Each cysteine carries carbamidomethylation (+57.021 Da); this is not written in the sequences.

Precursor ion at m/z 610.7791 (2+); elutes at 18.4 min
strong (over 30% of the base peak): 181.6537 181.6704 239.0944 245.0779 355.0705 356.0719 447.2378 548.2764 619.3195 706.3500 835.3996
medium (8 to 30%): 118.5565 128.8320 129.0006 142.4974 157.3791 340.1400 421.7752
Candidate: AADEQSATGSAGR
Reliability: 90%
Mods: none
Formula: C46H77N17O22
Calculated monoisotopic mass: 1219.5429 Da
Intensity explained: 34%
Backbone bonds with an ion: 4 of 12
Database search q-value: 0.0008
From protein: Probable histone acetyltransferase Rv0428c (Rv0428c, P96274)
Position in protein: 235-247
Organism: Mycobacterium tuberculosis
Stretches of unproven order: A1-Q5, G9-R13
Fragment annotation: y_5 447.24, y_6 548.28, y_7 619.32, y_8 706.35

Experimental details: The specimen is from Mycobacterium tuberculosis H37Rv. The proteins were cleaved with trypsin. Note that the instrument was Orbitrap Eclipse.